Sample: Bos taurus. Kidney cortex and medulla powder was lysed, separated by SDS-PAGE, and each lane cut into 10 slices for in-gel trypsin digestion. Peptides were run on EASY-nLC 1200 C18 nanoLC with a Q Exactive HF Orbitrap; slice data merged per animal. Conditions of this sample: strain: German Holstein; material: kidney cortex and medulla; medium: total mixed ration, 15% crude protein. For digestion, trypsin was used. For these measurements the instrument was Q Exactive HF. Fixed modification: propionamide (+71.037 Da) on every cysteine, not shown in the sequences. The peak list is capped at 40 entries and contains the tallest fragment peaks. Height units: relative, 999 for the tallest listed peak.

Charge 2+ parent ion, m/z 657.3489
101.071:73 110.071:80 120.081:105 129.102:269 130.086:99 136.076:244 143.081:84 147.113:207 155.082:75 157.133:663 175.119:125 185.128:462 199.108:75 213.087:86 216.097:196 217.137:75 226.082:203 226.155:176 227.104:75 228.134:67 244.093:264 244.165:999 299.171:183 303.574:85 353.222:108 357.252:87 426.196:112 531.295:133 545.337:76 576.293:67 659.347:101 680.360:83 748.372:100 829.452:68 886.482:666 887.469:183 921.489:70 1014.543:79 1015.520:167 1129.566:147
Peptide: ALNEGGLQCIPK [0.99]
Calculated monoisotopic mass: 1312.6809 Da; Matched intensity: 72%; Backbone bonds with an ion: 9 of 11; Taxon: Bos taurus; Measured neutral mass: 1312.683 Da
Fragment matches: y2 at 244.165, y8 at 886.482, a2 at 157.133, b2 at 185.128, y1-H2O at 129.102, internal-NE at 244.093, y1 at 147.113, internal-NE-H2O at 226.082, internal-NE-CO at 216.097, b3 at 299.171, y2-H2O at 226.155, y9 at 1015.520, y10 at 1129.566, y4 at 531.295, y5 at 659.347, y1-NH3 at 130.086, y3 at 357.252, Imm-Q at 101.071, y7 at 829.452, internal-LN at 228.134